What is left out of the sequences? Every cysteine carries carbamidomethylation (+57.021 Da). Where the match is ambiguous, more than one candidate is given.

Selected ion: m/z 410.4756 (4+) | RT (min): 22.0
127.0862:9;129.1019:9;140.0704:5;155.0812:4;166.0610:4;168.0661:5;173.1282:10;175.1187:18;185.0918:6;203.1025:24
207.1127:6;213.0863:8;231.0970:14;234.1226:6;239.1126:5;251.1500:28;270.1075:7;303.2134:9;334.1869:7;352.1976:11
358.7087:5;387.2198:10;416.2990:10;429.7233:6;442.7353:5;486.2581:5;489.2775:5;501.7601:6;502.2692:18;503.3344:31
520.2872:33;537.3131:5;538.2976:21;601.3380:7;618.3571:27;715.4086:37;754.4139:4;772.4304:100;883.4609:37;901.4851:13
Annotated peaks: -
Best candidate: not identified

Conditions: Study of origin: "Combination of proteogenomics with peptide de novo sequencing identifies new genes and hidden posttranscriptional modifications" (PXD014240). The sample was taken from Sordaria macrospora. Conditions of this sample: strain: R19027 (wild type); genotype: wild type; genome: PRJNA391581; material: mycelium; time: 7 days; medium: BMM liquid medium; method: trypsin digestion, pH 8. For digestion, trypsin was used.